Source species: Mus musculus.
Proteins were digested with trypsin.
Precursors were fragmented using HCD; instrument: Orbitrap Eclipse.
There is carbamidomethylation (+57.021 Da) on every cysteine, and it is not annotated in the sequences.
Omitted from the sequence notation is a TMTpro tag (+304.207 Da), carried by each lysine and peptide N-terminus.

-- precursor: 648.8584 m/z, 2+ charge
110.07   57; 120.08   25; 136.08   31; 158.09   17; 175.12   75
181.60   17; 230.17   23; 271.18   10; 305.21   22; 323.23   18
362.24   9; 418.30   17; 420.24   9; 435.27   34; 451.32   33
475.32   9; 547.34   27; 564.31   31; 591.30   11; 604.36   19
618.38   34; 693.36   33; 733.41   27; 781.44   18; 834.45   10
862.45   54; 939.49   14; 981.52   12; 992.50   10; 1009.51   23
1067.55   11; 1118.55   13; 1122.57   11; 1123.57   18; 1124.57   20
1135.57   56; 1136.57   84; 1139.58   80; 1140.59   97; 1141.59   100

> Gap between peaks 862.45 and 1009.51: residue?
gap=147.06; residue=phenylalanine (F); residue mass=147.07

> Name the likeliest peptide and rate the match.
GLEEEFLR [very strong, 99%]

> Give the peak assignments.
{"y1": 175.12, "b5": 862.45, "y3": 435.27, "y5": 693.36, "y4": 564.31, "b4": 733.41, "F immonium": 120.08, "b6": 1009.51, "tag ion": 305.21, "b3": 604.36, "y1-NH3": 158.09, "a6": 981.52, "a5": 834.45, "y2-NH3": 271.18, "b2": 475.32, "b1": 362.24}

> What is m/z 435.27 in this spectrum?
The signal at m/z 435.27 corresponds to y3, namely the last 3 residues (FLR), charge 1+.